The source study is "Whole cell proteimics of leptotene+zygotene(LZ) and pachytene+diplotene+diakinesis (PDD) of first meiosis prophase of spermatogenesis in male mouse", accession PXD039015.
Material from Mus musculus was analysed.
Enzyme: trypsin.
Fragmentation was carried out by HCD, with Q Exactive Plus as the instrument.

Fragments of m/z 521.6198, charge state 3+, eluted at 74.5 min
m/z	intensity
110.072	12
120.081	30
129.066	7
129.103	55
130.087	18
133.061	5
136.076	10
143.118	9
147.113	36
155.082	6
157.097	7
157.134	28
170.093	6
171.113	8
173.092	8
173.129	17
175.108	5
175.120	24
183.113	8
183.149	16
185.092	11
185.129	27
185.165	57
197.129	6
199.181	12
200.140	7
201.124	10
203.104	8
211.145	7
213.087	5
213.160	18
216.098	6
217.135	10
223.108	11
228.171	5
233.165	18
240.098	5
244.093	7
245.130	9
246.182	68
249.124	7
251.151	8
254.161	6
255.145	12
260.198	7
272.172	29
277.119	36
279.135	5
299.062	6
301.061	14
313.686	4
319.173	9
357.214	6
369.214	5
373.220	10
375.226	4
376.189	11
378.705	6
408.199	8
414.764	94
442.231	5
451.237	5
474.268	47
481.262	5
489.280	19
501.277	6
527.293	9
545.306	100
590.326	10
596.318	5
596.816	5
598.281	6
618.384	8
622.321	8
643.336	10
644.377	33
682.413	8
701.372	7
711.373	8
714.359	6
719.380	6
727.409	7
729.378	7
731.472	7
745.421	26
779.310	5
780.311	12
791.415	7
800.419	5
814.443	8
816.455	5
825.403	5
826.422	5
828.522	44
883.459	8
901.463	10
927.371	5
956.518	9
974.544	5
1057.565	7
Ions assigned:
m/z 175.120: y_1+
m/z 272.172: y_2+
m/z 373.220: y_3+
m/z 474.268: y_4+
m/z 545.306: y_5+
m/z 644.377: y_6+
m/z 745.421: y_7+
m/z 816.455: y_8+
m/z 185.129: b_2+
m/z 254.161: y_2-H2O+
m/z 255.145: y_2-NH3+
m/z 527.293: y_5-H2O+
m/z 313.686: y_6-H2O++
m/z 727.409: y_7-H2O+
m/z 956.518: y_10-H2O+
m/z 1057.565: y_11-H2O+
m/z 369.214: b_4-H2O+
m/z 729.378: b_8-H2O+
m/z 800.419: b_9-H2O+
m/z 901.463: b_10-H2O+
m/z 157.134: a_2+
Peptide: IATTTTGTATVATTPR - 99%
PTMs: none
Explained intensity: 29%
Backbone bonds with an ion: 9 of 15
Protein: Nuclear mitotic apparatus protein 1 (Numa1, E9Q7G0)